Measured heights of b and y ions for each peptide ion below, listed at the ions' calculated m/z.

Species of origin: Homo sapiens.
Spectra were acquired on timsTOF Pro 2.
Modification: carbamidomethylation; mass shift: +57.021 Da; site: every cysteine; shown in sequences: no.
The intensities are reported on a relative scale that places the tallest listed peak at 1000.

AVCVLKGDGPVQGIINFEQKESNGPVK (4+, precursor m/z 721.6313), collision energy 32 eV
331.143[216] b3
343.234[360] y3
430.212[184] b4
450.734[1000] b9++
499.260[664] b10++
543.296[232] b5
558.288[888] y10++
601.330[352] y6
631.822[416] y11++
641.335[752] b13++
688.844[616] y12++
697.877[368] b14++
730.373[248] y7
745.386[416] y13++
801.928[416] y14++
830.439[432] y15++
858.468[440] y8
894.468[336] y16++
900.461[80] b9
944.002[288] y17++
986.527[224] y9
1096.582[272] b11
1107.063[336] y21++
1262.638[376] y11
1376.680[224] y12

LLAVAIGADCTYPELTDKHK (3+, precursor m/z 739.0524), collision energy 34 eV
284.172[568] y2
298.213[1000] b3
397.281[93] b4
468.318[449] b5
484.264[365] y8++
565.796[339] y9++
581.402[186] b6
628.341[331] y5
638.424[365] b7
696.335[102] y11++
741.425[93] y6
753.848[458] y12++
789.367[542] y13++
817.878[466] y14++
874.420[458] y15++
909.938[415] y16++
959.472[585] y17++
967.521[85] y8
994.991[644] y18++
1051.533[102] y19++
1130.584[110] y9
1231.632[186] y10
1391.662[178] y11
1506.689[356] y12
1577.726[271] y13

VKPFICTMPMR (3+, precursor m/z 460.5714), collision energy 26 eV
403.212[932] y3
489.251[593] b8++
534.253[932] y4
585.376[712] b5
635.300[1000] y5
795.331[864] y6
846.454[186] b7
908.415[356] y7

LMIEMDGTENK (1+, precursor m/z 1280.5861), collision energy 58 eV
390.198[603] y3
487.258[1000] b4
491.246[912] y4
548.267[956] y5
663.294[691] y6
733.326[338] b6
790.347[824] b7
794.335[397] y7
891.395[397] b8
1020.438[412] b9
1036.462[971] y9
1134.481[838] b10

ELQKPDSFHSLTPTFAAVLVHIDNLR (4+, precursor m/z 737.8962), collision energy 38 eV
384.212[939] y6++
402.246[475] y3
490.288[283] y8++
499.287[202] b4
517.273[778] y4
539.822[515] y9++
541.767[273] b9++
575.341[596] y10++
585.283[252] b10++
610.859[101] y11++
630.357[606] y5
641.825[465] b11++
684.393[505] y12++
692.349[748] b12++
767.416[444] y6
783.444[283] y14++
791.399[121] b14++
866.484[505] y7
900.452[444] b16++
935.970[384] b17++
945.468[222] b8
979.568[737] y8
985.505[455] b18++
1078.637[202] y9
1082.526[323] b9
1149.674[858] y10
1169.559[929] b10
1220.711[1000] y11
1367.779[222] y12
1468.827[212] y13

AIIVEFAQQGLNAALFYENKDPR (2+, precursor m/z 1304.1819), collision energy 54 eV
272.172[400] y2
515.294[540] y4
629.337[820] y5
673.392[220] b6
758.379[500] y6
921.442[260] y7
1000.546[1000] b9
1355.732[520] b13
1426.769[300] b14
1607.818[240] y14
1686.921[460] b16

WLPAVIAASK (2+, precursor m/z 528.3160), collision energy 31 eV
376.219[758] y4
489.303[364] y5
588.372[167] y6
659.409[682] y7
756.461[1000] y8

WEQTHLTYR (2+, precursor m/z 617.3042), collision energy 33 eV
316.129[259] b2
439.230[259] y3
444.188[691] b3
545.235[148] b4
552.314[309] y4
682.294[951] b5
689.373[876] y5
790.421[766] y6
795.378[123] b6
896.426[629] b7
918.479[123] y7
1047.522[370] y8
1059.489[1000] b8